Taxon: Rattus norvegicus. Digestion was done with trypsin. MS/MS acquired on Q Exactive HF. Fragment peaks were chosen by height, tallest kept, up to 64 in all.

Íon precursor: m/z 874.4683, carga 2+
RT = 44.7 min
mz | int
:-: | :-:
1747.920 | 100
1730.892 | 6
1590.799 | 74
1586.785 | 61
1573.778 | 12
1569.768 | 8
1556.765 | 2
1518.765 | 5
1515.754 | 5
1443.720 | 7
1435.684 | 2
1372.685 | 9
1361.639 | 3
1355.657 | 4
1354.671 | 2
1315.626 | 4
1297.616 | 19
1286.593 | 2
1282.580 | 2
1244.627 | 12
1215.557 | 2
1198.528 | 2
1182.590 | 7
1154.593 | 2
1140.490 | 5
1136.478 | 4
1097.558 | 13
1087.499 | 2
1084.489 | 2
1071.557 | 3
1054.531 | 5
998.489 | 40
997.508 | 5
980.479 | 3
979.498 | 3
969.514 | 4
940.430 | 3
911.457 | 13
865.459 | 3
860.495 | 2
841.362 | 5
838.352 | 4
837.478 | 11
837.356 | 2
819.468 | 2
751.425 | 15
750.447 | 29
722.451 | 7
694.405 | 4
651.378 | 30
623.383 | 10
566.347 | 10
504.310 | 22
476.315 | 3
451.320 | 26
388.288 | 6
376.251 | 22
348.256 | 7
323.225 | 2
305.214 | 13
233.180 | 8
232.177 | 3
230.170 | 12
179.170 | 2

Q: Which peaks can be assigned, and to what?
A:
305.214	intact tag
348.256	a1
376.251	b1
451.320	y1
476.315	a2
504.310	b2
566.347	y2
623.383	a3
651.378	b3
694.405	y3
722.451	a4
750.447	b4
751.425	y4
819.468	b5-H2O
837.478	b5
865.459	parent-H2O 2+
911.457	y5
969.514	a6
979.498	b6-H2O
980.479	b6-NH3
997.508	b6
998.489	y6
1054.531	b7
1097.558	y7
1154.593	a8
1182.590	b8
1244.627	y8
1297.616	b9
1354.671	y9-H2O
1355.657	y9-NH3
1372.685	y9
1747.920	parent

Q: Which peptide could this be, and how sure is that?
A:
1. [TMTpro]-AQFVSC[Carbamidomethyl]GQDK[TMTpro]: confident, 99%

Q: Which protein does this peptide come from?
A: Echinoderm microtubule-associated protein-like 2 (Eml2, Q6P6T4), residues 390 to 399.